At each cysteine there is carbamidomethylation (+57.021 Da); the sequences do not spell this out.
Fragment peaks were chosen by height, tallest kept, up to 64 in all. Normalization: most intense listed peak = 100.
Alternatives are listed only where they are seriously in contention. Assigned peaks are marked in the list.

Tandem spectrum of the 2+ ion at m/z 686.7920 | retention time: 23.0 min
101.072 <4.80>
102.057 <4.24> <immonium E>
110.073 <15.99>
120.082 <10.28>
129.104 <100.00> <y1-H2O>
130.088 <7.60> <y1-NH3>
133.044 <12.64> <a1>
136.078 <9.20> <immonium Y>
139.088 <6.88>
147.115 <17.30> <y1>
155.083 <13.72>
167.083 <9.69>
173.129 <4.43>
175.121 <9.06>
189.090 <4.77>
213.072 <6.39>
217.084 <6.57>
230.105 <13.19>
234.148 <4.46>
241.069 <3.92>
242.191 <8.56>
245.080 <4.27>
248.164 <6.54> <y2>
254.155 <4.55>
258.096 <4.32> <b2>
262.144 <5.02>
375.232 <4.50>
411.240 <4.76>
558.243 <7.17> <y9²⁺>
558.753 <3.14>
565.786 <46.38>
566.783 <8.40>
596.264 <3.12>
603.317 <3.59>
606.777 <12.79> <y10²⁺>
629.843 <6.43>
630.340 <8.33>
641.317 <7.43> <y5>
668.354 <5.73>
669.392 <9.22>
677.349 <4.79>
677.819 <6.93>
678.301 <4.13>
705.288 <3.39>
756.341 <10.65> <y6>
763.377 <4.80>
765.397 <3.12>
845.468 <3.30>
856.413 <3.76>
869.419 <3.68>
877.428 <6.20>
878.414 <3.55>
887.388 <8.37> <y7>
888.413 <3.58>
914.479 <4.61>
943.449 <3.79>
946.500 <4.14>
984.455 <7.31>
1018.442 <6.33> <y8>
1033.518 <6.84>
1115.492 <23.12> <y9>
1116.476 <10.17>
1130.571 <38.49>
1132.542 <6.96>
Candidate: CPPMMDTEYTK [99%]
Chemical formula: C57H89N13O20S3 | Calculated mass: 1371.5509 Da | Precursor error: +13.5 ppm | Cleavages seen: 8 of 10 | Protein: Exportin-2 (CSE1L, P55060) | Residues: 853-863 | Protein's organism: Homo sapiens | Measured neutral mass: 1371.569 Da | Stretches of unproven order: T7-Y9

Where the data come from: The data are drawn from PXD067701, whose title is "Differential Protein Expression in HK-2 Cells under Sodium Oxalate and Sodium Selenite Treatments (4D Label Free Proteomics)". Sample from Homo sapiens. Sample conditions: strain: HK-2; material: cells; treatment: sodium oxalate. enzyme=trypsin. MS/MS on Q Exactive, fragmentation by HCD.